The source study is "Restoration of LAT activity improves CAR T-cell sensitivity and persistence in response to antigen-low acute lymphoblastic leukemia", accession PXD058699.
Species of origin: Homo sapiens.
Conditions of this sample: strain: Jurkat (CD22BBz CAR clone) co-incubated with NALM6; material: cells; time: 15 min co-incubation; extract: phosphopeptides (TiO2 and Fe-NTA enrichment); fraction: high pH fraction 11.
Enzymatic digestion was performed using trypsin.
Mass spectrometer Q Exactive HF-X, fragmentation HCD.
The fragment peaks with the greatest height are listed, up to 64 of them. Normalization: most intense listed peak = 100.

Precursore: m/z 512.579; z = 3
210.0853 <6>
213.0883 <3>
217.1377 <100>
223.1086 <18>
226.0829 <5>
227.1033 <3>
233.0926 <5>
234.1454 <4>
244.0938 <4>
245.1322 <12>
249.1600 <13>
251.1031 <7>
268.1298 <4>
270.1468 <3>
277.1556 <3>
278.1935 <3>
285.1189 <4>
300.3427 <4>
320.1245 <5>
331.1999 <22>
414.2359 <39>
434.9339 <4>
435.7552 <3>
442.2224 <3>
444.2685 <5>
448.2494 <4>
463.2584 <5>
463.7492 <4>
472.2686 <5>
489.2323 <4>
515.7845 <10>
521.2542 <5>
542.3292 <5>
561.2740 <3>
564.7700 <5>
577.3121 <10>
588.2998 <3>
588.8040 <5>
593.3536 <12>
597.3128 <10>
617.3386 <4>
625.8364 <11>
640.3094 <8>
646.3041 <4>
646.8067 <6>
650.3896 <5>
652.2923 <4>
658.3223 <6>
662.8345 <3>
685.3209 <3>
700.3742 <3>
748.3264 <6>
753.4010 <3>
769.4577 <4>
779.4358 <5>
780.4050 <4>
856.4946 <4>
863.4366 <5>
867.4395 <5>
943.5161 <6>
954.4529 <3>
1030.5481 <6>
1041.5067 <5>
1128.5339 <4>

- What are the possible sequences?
  MIYSSSNLKT(ph)PSK 99%

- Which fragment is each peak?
  a2+ (217.1377) | int(YS-CO) (223.1086) | int(YS-H2O) (233.0926) | y2+ (234.1454) | b2+ (245.1322) | int(IY-CO) (249.1600) | int(YS) (251.1031) | int(IY) (277.1556) | y3+ (331.1999) | y4-H3PO4+ (414.2359) | y9-H3PO4++ (472.2686) | y10-H3PO4++ (515.7845) | y9++ (521.2542) | y5-H3PO4+ (542.3292) | y10++ (564.7700) | y11-H3PO4++ (597.3128) | y5+ (640.3094) | y11++ (646.3041) | y11++ M+1 (646.8067) | y6+ (753.4010) | y7-H3PO4+ (769.4577) | y8-H3PO4+ (856.4946) | y7+ (867.4395) | y9-H3PO4+ (943.5161) | y10-H3PO4+ (1030.5481) | y9+ (1041.5067) | y10+ (1128.5339)

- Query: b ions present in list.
  b2.